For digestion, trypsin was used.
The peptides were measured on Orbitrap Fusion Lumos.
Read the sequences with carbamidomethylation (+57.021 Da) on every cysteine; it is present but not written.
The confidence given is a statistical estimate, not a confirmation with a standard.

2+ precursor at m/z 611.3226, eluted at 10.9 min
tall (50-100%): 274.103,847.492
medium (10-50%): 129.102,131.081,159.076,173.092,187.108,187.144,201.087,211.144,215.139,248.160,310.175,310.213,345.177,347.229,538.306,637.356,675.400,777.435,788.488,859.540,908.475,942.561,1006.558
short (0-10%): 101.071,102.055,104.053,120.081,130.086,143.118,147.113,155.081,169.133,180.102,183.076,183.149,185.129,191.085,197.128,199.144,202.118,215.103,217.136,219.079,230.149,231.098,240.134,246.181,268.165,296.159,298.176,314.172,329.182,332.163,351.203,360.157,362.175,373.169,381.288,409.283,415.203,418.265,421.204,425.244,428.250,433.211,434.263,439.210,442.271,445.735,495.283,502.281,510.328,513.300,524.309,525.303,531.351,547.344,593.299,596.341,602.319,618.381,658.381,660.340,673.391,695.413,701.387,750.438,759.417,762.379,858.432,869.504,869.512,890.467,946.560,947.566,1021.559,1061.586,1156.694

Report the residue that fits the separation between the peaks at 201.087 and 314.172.
The gap amounts to 113.085; the matching residue is leucine or isoleucine (L/I) at residue mass 113.084.

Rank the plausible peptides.
EALMTELSTVK
Assignment confidence: very strong

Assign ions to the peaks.
- 147.113: y1
- 246.181: y2
- 347.229: y3
- 434.263: y4
- 547.344: y5
- 777.435: y7
- 908.475: y8
- 1021.559: y9
- 201.087: b2
- 314.172: b3
- 129.102: y1-H2O
- 130.086: y1-NH3
- 658.381: y6-H2O
- 890.467: y8-H2O
- 445.735: y8-H2O^2
- 502.281: y9-H2O^2
- 183.076: b2-H2O
- 296.159: b3-H2O
- 102.055: a1
- 173.092: a2
- 602.319: precursor-H2O^2
- 104.053: imm(M)

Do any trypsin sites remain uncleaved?
Count: 0.

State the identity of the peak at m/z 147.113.
That's y1 at m/z 147.113, in other words the last residue (K), charge 1+.

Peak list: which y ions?
y1, y2, y3, y4, y5, y7, y8 and y9.